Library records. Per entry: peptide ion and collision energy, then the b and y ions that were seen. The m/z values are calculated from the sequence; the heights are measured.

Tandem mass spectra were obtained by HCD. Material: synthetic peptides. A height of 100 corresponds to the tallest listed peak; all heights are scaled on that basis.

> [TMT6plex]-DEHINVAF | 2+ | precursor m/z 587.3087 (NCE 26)
166.086 1 y1
237.123 2 y2
345.197 1 b1
362.695 7 b4^2
419.716 100 b5^2
469.251 71 b6^2
474.240 2 b2
504.769 42 b7^2
611.299 12 b3
724.383 7 b4
838.426 3 b5

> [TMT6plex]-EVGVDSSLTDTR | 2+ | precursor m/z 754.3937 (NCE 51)
175.119 59 y1
276.167 100 y2
359.213 64 b1
391.194 2 y3
458.281 18 b2
515.303 36 b3
614.371 9 b4
729.398 22 b5
779.389 3 y7
816.430 4 b6
903.462 2 b7

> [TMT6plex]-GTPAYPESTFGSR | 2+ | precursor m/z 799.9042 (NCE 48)
175.119 60 y1
262.151 10 y2
287.192 100 b1
319.172 15 y3
388.239 93 b2
466.241 17 y4
485.292 5 b3
556.329 94 b4
567.289 7 y5
654.321 28 y6
719.393 42 b5
783.363 4 y7
816.445 2 b6
880.416 22 y8
945.488 3 b7
1043.479 4 y9
1114.516 4 y10
1211.569 6 y11

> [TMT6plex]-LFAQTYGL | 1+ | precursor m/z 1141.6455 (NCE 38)
189.123 1 y2
343.254 100 b1
352.187 1 y3
490.323 94 b2
561.360 61 b3
689.418 57 b4
790.466 17 b5
953.529 4 b6
1010.551 4 b7

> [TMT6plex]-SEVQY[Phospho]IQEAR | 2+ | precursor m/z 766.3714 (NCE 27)
175.119 45 y1
246.156 100 y2
317.202 21 b1
375.199 12 y3
446.245 46 b2
503.257 12 y4
545.313 25 b3
616.341 7 y5
673.372 18 b4
859.371 5 y6
916.401 13 b5
987.430 7 y7
1029.486 14 b6
1086.498 16 y8
1157.544 7 b7
1215.541 6 y9
1286.587 26 b8
1357.624 10 b9

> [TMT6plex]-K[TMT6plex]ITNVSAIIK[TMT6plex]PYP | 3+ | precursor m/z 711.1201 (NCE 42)
116.071 14 y1
279.134 11 y2
294.218 20 b1^2
350.760 17 b2^2
376.187 6 y3
401.284 32 b3^2
458.305 100 b4^2
507.839 41 b5^2
551.355 96 b6^2
586.874 79 b7^2
643.416 23 b8^2
699.958 4 b9^2
700.512 9 b2
733.445 21 y4
846.529 6 y5
915.603 19 b4
959.613 2 y6
1014.671 7 b5
1101.703 9 b6
1172.740 14 b7
1285.824 8 b8
1398.908 3 b9

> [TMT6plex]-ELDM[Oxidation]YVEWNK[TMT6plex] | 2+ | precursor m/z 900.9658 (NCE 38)
359.213 67 b1
376.276 39 y1
472.297 27 b2
490.319 39 y2
587.324 100 b3
676.398 39 y3
734.359 6 b4
805.441 39 y4
897.423 5 b5
904.509 21 y5
996.491 3 b6
1067.572 9 y6
1125.534 4 b7

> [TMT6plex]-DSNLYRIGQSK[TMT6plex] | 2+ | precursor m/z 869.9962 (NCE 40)
345.197 46 b1
376.276 75 y1
432.229 15 b2
463.308 37 y2
546.272 36 b3
591.366 11 y3
648.388 56 y4
659.356 45 b4
697.901 100 y10^2
761.472 37 y5
822.419 28 b5
978.521 12 b6
1394.795 13 y10

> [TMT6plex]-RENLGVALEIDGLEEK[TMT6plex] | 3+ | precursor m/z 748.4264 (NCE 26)
376.276 4 y1
449.769 1 b6^2
485.288 4 b7^2
505.318 4 y2
541.830 3 b8^2
606.351 11 b9^2
634.361 6 y3
662.893 8 b10^2
720.406 17 b11^2
747.445 2 y4
748.917 100 b12^2
804.466 8 y5
805.459 9 b13^2
869.980 5 b14^2
898.531 1 b6
919.493 6 y6
934.502 3 b15^2
969.568 2 b7
1032.578 3 y7
1161.620 2 y8
1211.695 1 b9

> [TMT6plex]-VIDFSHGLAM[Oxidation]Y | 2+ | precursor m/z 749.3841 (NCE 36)
182.081 2 y1
329.117 6 y2
329.239 7 b1
400.154 2 y3
442.323 4 b2
464.758 31 b6^2
493.269 100 b7^2
549.811 20 b8^2
557.350 31 b3
585.329 14 b9^2
658.847 3 b10^2
704.418 18 b4
707.318 2 y6
791.450 61 b5
928.509 6 b6
985.530 9 b7
1098.615 4 b8

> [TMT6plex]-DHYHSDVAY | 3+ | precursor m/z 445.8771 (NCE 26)
182.081 32 y1
253.118 5 y2
345.197 2 b1
391.693 8 b4^2
435.209 6 b5^2
482.256 4 b2
492.722 100 b6^2
542.256 46 b7^2
577.775 29 b8^2
645.319 8 b3
782.378 3 b4

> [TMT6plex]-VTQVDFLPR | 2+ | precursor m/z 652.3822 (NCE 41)
175.119 28 y1
272.172 43 y2
329.239 33 b1
385.256 8 y3
430.286 20 b2
532.324 96 y4
558.345 41 b3
647.351 6 y5
657.413 12 b4
746.420 4 y6
772.440 100 b5
874.478 6 y7
919.509 18 b6
975.526 15 y8
1032.593 3 b7